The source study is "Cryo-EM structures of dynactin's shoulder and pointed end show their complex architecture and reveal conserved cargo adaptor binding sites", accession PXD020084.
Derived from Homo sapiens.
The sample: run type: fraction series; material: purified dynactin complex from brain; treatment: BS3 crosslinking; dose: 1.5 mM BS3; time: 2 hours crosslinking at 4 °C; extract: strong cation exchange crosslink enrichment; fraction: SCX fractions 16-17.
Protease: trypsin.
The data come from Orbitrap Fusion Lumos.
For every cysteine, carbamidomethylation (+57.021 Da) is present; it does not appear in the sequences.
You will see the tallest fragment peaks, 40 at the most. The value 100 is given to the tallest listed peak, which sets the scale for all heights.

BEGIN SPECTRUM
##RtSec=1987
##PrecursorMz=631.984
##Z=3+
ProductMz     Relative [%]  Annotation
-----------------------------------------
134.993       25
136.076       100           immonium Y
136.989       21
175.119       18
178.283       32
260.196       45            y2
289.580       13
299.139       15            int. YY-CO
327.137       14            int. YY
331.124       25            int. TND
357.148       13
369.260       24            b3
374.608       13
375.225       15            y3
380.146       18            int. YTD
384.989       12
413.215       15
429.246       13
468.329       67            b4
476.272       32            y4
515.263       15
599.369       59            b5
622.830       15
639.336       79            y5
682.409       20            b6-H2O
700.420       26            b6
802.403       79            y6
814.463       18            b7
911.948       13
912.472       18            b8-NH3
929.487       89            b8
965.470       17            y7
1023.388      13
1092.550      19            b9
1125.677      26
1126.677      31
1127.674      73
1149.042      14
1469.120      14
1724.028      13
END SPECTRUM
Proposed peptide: RVLVMTNDYYYTDIK [99%]
Formula: C86H132N20O26S
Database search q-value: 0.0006
Protein: Voltage-dependent calcium channel subunit alpha-2/delta-3 (CACNA2D3, Q8IZS8)
Location: 596-610
Organism: Homo sapiens
Residues whose order the peaks leave open: R1-L3, I14-K15